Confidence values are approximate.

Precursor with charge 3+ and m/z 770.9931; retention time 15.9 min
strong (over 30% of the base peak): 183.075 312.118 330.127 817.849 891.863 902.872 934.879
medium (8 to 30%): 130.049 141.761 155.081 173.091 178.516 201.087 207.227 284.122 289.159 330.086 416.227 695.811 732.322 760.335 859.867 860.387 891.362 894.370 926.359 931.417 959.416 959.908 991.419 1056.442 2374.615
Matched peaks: 289.159 = y2+ +NR; 732.322 = y6+; 860.387 = y7+ +Q; 931.417 = y8+ +A; 695.811 = y12++; 760.335 = y13++ +E; 817.849 = y14++ +D; 891.362 = y15++ +M[+15.9949]; 934.879 = y16++ +S; 991.419 = y17++ +I; 201.087 = b2+ +EA; 330.127 = b3+ +E; 926.359 = y16-NH3++; 959.416 = y17-CH4SO++; 183.075 = b2-H2O+; 312.118 = b3-H2O+; 902.872 = b16-H2O++; 173.091 = a2+; 891.863 = y15++ iso1
ID: EAEISM[+15.9949]DESEDKAQNEAENR [99%]
Modified residues: oxidation on M6 | Molecular formula: C89H143N27O43S | Calculated monoisotopic mass: 2309.9554 Da | Intensity explained: 75% | Backbone bonds with an ion: 11 of 19 | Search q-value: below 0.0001 | Protein match: Tetratricopeptide repeat-containing protein trd-1 (trd-1, P41842) | Species: Caenorhabditis elegans | Stretches of unproven order: E1-A2, S9-K12, N15-E18, N19-R20

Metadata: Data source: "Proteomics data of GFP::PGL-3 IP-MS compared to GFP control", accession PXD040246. Derived from Caenorhabditis elegans. Conditions of this sample: material: embryos; treatment: heat stress (26 °C); extract: GFP-Trap immunoprecipitation. Digested with trypsin. Peptides were fragmented with HCD and the spectra were recorded on Orbitrap Exploris 480.